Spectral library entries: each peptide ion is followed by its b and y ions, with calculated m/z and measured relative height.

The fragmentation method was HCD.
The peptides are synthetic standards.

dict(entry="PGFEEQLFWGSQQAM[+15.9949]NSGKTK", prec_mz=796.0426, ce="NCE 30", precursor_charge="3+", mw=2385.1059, m_z=[147.113,155.081,248.160,302.150,426.716,431.193,433.277,490.745,520.309,554.774,560.235,598.290,626.801,688.294,719.841,781.387,793.375,801.378,852.424,913.946,948.446,978.468,980.483,1108.542,1134.526,1145.034,1191.547,1195.574,1252.595,1438.674], ab=[0.25,0.51,0.30,0.30,0.08,0.62,0.16,0.09,0.17,0.07,0.45,0.13,0.39,0.69,0.43,0.42,0.32,1.00,0.69,0.17,0.83,0.10,0.41,0.13,0.24,0.12,0.15,0.18,0.48,0.24], ion=["y1","b2","y2","b3","y8 2+","b4","y4","y9 2+","y5","y10 2+","b5","y11 2+","y12 2+","b6","y13 2+","y7","y14 2+","b7","y8","y16 2+","b8","y17 2+","y9","y10","b9","y20 2+","b10","y11","y12","y13"])

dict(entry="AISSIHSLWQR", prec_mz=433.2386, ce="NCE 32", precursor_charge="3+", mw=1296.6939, m_z=[175.119,185.128,245.132,303.178,413.720,470.262,489.257,513.778,557.294,562.298,602.341,613.836,689.373,826.432,939.516,1026.548], ab=[0.16,0.15,0.01,0.07,0.67,0.07,0.18,0.06,0.42,0.02,0.23,0.02,1.00,0.57,0.06,0.01], ion=["y1","b2","y3 2+","y2","y6 2+","y7 2+","y3","y8 2+","y9 2+","b10 2+","y4","y10 2+","y5","y6","y7","y8"])

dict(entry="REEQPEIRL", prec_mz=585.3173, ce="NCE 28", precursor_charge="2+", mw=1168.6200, m_z=[132.102,286.151,288.203,385.177,401.287,415.194,441.719,519.770,543.252,627.382,640.305,755.441,769.348,882.432,884.484,1013.526], ab=[0.02,0.04,0.10,0.04,0.87,0.19,0.02,0.27,0.18,0.10,0.02,0.16,1.00,0.12,0.07,0.10], ion=["y1","b2","y2","b6 2+","y3","b3","b7 2+","b8 2+","b4","y5","b5","y6","b6","b7","y7","y8"])

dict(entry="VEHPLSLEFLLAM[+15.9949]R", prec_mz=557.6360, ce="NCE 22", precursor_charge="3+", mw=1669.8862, m_z=[175.119,229.118,253.641,310.183,322.154,366.177,383.718,388.719,393.191,448.239,453.240,504.781,506.276,526.774,548.297,576.314,583.316,619.360,639.858,653.365,663.346,675.377,721.895,748.895,766.428,776.430,895.471,905.473,1052.541,1165.625], ab=[0.04,0.01,0.14,0.14,0.11,0.03,0.20,0.02,0.67,0.02,0.20,0.01,1.00,0.29,0.01,0.04,0.32,0.34,0.10,0.01,0.07,0.02,0.01,0.01,0.23,0.10,0.04,0.43,0.41,0.15], ion=["y1","b2","y4 2+","y5 2+","y2","b3","y6 2+","b7 2+","y3","y7 2+","b8 2+","y8 2+","y4","b9 2+","y9 2+","b5","b10 2+","y5","b11 2+","y11 2+","b6","b12 2+","y12 2+","b13 2+","y6","b7","y7","b8","b9","b10"])

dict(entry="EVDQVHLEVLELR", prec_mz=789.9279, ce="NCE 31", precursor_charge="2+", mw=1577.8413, m_z=[175.119,229.118,288.203,344.145,417.246,472.204,504.795,525.267,530.330,554.330,571.272,618.359,629.398,675.872,708.331,725.407,758.441,821.415,871.525,950.458,1008.584,1049.526,1107.652,1162.610,1235.711,1291.653,1350.738,1404.737], ab=[0.17,0.11,0.50,0.06,0.10,0.25,0.35,0.03,0.14,0.05,0.14,0.07,0.20,0.25,0.17,0.06,0.49,0.10,0.55,0.07,1.00,0.05,0.21,0.04,0.05,0.06,0.09,0.01], ion=["y1","b2","y2","b3","y3","b4","y8 2+","b9 2+","y4","y9 2+","b5","y10 2+","y5","y11 2+","b6","y12 2+","y6","b7","y7","b8","y8","b9","y9","b10","y10","b11","y11","b12"])

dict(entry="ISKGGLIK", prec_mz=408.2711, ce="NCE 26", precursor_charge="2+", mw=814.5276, m_z=[147.113,201.123,244.166,260.197,308.213,329.218,373.281,430.302,487.324,615.419], ab=[1.00,0.19,0.03,0.55,0.07,0.46,0.52,0.03,0.22,0.23], ion=["y1","b2","y5 2+","y2","y6 2+","b3","y3","y4","y5","y6"])

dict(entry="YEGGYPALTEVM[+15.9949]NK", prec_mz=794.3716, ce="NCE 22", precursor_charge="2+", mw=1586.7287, m_z=[147.113,261.156,293.113,350.135,407.156,408.191,507.260,509.766,570.219,591.297,636.302,648.319,667.272,712.840,737.350,738.309,850.434,851.393,921.471,952.441,1018.524,1081.484,1180.552,1181.587,1238.609,1295.630,1327.588], ab=[0.01,0.02,0.13,0.04,0.10,0.03,0.03,0.10,0.36,0.06,0.04,0.12,0.02,0.03,0.11,0.04,0.05,0.08,0.04,0.02,1.00,0.01,0.02,0.05,0.02,0.13,0.01], ion=["y1","y2","b2","b3","b4","y3","y4","y9 2+","b5","y10 2+","y5","y12 2+","b6","y13 2+","y6","b7","y7","b8","y8","b9","y9","b10","b11","y10","y11","y12","b12"])

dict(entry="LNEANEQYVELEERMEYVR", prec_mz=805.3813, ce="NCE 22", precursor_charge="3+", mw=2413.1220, m_z=[228.134,357.177,428.214,612.806,677.327,726.861,808.393,872.422,936.943,962.421,993.965,1029.484,1094.005,1151.026], ab=[0.33,0.19,0.08,0.04,0.15,0.16,0.39,0.47,0.32,0.03,0.93,0.76,1.00,0.26], ion=["b2","b3","b4","y9 2+","y10 2+","y11 2+","y12 2+","y13 2+","y14 2+","b8","y15 2+","y16 2+","y17 2+","y18 2+"])

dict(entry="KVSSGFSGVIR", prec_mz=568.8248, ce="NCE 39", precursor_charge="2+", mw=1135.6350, m_z=[175.119,228.171,288.203,315.203,387.271,444.293,531.325,678.393,735.415,750.378,822.447,849.446,909.479,1008.547], ab=[0.21,0.06,0.03,0.01,0.01,0.04,0.07,0.05,0.13,0.01,0.18,0.01,1.00,0.35], ion=["y1","b2","y2","b3","y3","y4","y5","y6","y7","b8","y8","b9","y9","y10"])

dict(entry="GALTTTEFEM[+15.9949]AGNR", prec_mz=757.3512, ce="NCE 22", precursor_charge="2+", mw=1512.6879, m_z=[175.119,242.150,289.162,343.198,346.183,417.220,444.245,535.732,545.293,564.256,586.256,636.780,674.336,693.298,728.840,821.404,840.367,950.447,969.409,1070.457,1097.482,1168.519,1171.505,1225.541,1272.552,1339.583], ab=[0.08,0.28,0.11,0.52,0.28,0.26,0.18,0.06,0.13,0.31,0.15,0.59,0.21,0.77,0.02,0.13,0.98,0.10,0.73,1.00,0.10,0.13,0.86,0.06,0.44,0.03], ion=["y1","b3","y2","b4","y3","y4","b5","y9 2+","b6","y5","y10 2+","y11 2+","b7","y6","y13 2+","b8","y7","b9","y8","y9","b10","b11","y10","b12","y11","b13"])

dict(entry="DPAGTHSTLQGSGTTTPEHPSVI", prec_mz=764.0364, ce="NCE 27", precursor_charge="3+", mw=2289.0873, m_z=[132.102,213.087,284.124,384.170,389.708,415.255,504.741,533.252,552.314,576.768,579.252,605.278,655.802,706.326,767.332,778.409,879.457,880.416,980.505,1008.474,1065.496,1081.552,1138.574,1282.627], ab=[0.09,0.13,0.12,0.05,0.11,0.24,0.35,0.25,0.08,0.12,0.06,0.11,0.14,0.08,0.18,1.00,0.51,0.48,0.50,0.29,0.09,0.12,0.25,0.15], ion=["y1","b2","b3","b8 2+","y7 2+","y4","b10 2+","b11 2+","y5","b12 2+","b6","b13 2+","b14 2+","b15 2+","b8","y7","y8","b9","y9","b10","b11","y10","y11","y13"])